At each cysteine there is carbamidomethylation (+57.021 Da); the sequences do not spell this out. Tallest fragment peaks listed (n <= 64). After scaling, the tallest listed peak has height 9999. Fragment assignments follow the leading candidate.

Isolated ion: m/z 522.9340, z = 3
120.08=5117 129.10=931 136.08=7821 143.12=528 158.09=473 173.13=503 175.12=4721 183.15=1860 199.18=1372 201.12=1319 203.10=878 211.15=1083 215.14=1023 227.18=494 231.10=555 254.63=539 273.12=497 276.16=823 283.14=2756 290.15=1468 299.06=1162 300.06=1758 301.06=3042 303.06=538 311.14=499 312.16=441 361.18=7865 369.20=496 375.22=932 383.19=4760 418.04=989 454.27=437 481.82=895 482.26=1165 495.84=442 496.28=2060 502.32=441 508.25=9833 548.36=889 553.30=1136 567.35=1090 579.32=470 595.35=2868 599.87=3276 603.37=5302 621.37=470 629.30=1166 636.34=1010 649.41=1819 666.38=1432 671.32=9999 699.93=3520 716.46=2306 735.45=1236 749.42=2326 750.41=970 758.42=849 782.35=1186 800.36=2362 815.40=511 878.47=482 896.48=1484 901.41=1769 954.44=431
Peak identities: 175.12 -> y1, 290.15 -> y2, 361.18 -> y3, 508.25 -> y4, 254.63 -> y4(2+), 671.32 -> y5, 800.36 -> y6, 901.41 -> y7, 211.15 -> b2, 496.28 -> b5, 595.35 -> b6, 666.38 -> b7, 896.48 -> b9, 158.09 -> y1-17, 273.12 -> y2-17, 782.35 -> y6-18, 954.44 -> y8-18, 749.42 -> b8-18, 878.47 -> b9-18, 183.15 -> a2, 567.35 -> a6, 203.10 -> int. TQ[+0.9840]-28, 231.10 -> int. TQ[+0.9840], 283.14 -> int. YF-28, 311.14 -> int. YF, 383.19 -> int. PIGD, 482.26 -> int. PIGDV, 553.30 -> int. PIGDVA, 120.08 -> immonium F, 136.08 -> immonium Y
Potential peptides:
1. LPIGDVATQ[+0.9840]YFADR (99%)
Modified residues: deamidation on Q9
Calculated mass: 1565.7726 Da
Error: +4.8 ppm
Matched intensity: 66%
Cleavages seen: 10 of 13
Protein: T-complex protein 1 subunit eta (CCT7, Q99832)
Position in protein: 293-306
Neutral mass: 1565.780 Da

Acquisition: Species of origin: Homo sapiens. The digesting enzyme was trypsin. Fragment ions were generated by HCD.